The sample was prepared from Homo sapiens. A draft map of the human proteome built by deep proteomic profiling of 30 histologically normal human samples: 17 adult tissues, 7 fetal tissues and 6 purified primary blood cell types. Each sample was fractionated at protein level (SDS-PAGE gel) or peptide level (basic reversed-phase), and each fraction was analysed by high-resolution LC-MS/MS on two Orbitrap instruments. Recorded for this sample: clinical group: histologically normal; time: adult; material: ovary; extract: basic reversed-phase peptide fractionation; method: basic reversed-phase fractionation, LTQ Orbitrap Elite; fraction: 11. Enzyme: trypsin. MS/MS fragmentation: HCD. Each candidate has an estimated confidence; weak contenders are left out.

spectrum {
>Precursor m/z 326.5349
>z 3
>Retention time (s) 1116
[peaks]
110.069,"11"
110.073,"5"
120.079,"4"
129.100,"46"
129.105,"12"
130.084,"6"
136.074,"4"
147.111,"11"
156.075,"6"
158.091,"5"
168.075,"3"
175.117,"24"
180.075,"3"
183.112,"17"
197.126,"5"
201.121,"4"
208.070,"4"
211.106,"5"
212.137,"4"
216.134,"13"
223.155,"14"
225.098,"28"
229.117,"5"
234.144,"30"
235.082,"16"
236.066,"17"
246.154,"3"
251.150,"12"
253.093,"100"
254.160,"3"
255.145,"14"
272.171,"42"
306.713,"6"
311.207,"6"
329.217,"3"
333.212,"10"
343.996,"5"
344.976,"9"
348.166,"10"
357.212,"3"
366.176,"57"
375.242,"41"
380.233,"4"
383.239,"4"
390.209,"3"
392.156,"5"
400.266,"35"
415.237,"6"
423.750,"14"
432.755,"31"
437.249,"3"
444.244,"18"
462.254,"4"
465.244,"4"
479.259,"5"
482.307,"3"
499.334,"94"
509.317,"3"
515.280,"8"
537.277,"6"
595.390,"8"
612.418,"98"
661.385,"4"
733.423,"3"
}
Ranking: {"IDHLVKPR": "99%"}
Chemical formula: C44H76N14O11; Theoretical neutral mass: 976.5818 Da; Backbone bonds with an ion: 7 of 7; Organism: Homo sapiens; Observed mass: 976.583 Da; Order not shown by the fragments: none
Fragment annotation: 175.12: y1 +R, 272.17: y2 +P, 400.27: y3 +K, 499.33: y4 +V, 612.42: y5 +L, 306.71: y5++, 375.24: y6++ +H, 432.76: y7++ +D, 229.12: b2 +ID, 366.18: b3 +H, 479.26: b4 +L, 158.09: y1-NH3, 254.16: y2-H2O, 255.15: y2-NH3, 383.24: y3-NH3, 482.31: y4-NH3, 595.39: y5-NH3, 423.75: y7-H2O++, 211.11: b2-H2O, 348.17: b3-H2O, 201.12: a2, 223.16: internal HL-CO, 225.10: internal DH-CO, 251.15: internal HL, 253.09: internal DH, 465.24: internal DHLV, 110.07: immonium H